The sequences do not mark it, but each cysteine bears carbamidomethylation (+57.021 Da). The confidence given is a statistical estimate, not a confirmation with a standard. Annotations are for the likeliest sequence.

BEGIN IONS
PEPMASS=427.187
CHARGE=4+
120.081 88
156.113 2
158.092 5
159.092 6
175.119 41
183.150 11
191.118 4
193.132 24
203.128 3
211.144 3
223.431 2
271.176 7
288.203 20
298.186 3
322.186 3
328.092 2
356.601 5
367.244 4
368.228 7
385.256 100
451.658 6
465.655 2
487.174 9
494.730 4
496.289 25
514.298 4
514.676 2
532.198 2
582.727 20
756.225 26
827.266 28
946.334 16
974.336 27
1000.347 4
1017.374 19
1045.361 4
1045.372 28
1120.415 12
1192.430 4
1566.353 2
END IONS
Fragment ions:
175.12,y1
288.20,y2
385.26,y3
193.13,y3++
514.30,y4
756.23,b6
827.27,b7
974.34,b8
1045.37,b9
1192.43,b10
158.09,y1-NH3
271.18,y2-NH3
367.24,y3-H2O
368.23,y3-NH3
496.29,y4-H2O
322.19,y5-H2O++
946.33,a8
1017.37,a9
183.15,int. PI-CO
211.14,int. PI
120.08,imm. F
159.09,imm. W
Likeliest peptide: TNSNWDAFAFEPIR with a calcium ion in place of two protons (+37.947 Da); the site is not settled
Confidence: probable
Protein's organism: Verticillium dahliae
Neutral mass: 1704.719 Da

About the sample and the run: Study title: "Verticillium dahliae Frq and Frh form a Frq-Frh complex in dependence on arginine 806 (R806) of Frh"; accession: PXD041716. The sample is from Verticillium dahliae JR2. Recorded for this sample: strain: JR2; material: mycelium; medium: simulated xylem medium; time: 2 days; extract: GFP pull-down eluate. The sample was digested using trypsin. The experiment used Q Exactive HF as its mass spectrometer. The peak lists were processed by MaxQuant, which moves fragments of known charge to their 1+ m/z.